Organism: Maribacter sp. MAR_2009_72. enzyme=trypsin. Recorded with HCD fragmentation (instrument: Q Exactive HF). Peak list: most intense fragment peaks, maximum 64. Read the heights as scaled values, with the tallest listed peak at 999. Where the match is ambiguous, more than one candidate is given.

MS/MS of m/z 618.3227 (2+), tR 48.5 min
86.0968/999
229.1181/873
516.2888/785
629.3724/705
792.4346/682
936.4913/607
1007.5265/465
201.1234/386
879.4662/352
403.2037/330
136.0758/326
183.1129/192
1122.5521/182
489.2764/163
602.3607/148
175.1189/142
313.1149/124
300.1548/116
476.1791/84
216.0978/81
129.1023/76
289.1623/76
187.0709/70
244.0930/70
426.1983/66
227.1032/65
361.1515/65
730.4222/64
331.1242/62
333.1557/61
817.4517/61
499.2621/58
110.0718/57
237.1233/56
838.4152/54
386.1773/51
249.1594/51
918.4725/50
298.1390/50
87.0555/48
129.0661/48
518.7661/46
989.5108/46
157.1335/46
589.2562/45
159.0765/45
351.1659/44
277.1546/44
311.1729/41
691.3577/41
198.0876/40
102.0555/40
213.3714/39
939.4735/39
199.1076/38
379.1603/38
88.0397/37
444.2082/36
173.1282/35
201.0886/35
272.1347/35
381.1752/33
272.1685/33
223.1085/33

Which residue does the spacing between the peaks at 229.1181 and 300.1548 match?
The two peaks differ by 71.0367; this matches alanine (A), residue mass 71.0371.

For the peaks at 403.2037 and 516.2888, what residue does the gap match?
It works out to 113.0851, which fits leucine or isoleucine (L/I) (residue mass 113.0841).

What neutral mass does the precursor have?
Mass (neutral) 1234.631 Da, computed as (m/z − 1.00728) × 2.

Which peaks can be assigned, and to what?
ion	m/z
immonium L/I	86.0968
immonium N	87.0555
immonium D	88.0397
internal AG	129.0661
immonium Y	136.0758
internal DA-CO	159.0765
y1	175.1189
internal DA	187.0709
internal AGS-H2O	198.0876
a2	201.1234
internal AGS	216.0978
b2	229.1181
internal DAG	244.0930
internal YI-CO	249.1594
y2-NH3	272.1347
internal YI	277.1546
y2	289.1623
b3	300.1548
internal DAGS	331.1242
internal AGSY	379.1603
y3-NH3	386.1773
y3	403.2037
b5-H2O	426.1983
b5	444.2082
y4-NH3	499.2621
y4	516.2888
b6-H2O	589.2562
y5	629.3724
y6	792.4346
y7	879.4662
y8-H2O	918.4725
y8	936.4913
y9-H2O	989.5108
y9	1007.5265
y10	1122.5521

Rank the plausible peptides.
LDAGSYILNNR, 99%

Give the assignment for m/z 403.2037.
What appears at m/z 403.2037 is y3, namely the last 3 residues (NNR), charge 1+.

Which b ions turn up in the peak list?
b2, b3 and b5.

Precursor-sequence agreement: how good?
+0.2 ppm, based on a calculated m/z of 618.3226.

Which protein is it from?
Elongation factor G (fusA, A0A1H4N8W1, Maribacter dokdonensis), residues 347 to 357; it is shared, with other genes numbering 1.